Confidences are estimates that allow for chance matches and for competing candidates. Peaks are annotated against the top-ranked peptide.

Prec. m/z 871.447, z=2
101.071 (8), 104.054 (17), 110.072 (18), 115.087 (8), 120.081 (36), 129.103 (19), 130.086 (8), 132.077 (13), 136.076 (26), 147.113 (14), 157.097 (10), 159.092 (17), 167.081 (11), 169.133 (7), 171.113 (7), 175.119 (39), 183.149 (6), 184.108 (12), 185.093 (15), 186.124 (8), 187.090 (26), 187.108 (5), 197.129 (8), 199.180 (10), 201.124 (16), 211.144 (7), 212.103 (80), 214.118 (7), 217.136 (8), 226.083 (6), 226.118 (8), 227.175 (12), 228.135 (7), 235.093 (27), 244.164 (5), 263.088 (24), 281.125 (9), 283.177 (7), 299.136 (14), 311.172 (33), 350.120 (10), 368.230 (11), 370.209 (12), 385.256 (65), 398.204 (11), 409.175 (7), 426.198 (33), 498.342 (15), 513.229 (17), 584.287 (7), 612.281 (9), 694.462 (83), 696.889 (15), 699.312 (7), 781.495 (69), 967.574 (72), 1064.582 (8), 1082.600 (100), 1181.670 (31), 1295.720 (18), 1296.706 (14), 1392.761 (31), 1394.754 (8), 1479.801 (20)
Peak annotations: y9 at 1082.600, y6 at 694.462, int PN at 212.103, y8 at 967.574, y7 at 781.495, y3 at 385.256, y1 at 175.119, int PNV at 311.172, int PNVD at 426.198, y12 at 1392.761, y10 at 1181.670, a2 at 235.093, b2 at 263.088, y13 at 1479.801, y11 at 1295.720, imm M at 104.054, imm W at 159.092, y12^2 at 696.889, int SP at 185.093, y4 at 498.342, int SPN at 299.136, int PN-28 at 184.108, y3-17 at 368.230, int SPNV at 398.204, int SP-18 at 167.081, int SP-28 at 157.097, b3 at 350.120, int SPN-18 at 281.125, int PNVDW at 612.281, int PV at 197.129, int NV-28 at 186.124, y9-18 at 1064.582, int LP at 211.144, int PNVDWS at 699.312, int NV at 214.118, int PV-28 at 169.133, int LP-28 at 183.149
Putative peptide: MMSPNVDWSPVLPIR
Confidence in the match: confident, 99%
Other contenders: none found
PTMs: none
Elemental formula: C78H124N20O21S2
Calculated mass: 1740.8691 Da
Explained intensity: 74%
Cleavages seen: 11 of 14
Neutral mass: 1740.879 Da

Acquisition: The digesting enzyme was trypsin. MS/MS acquired on Q Exactive.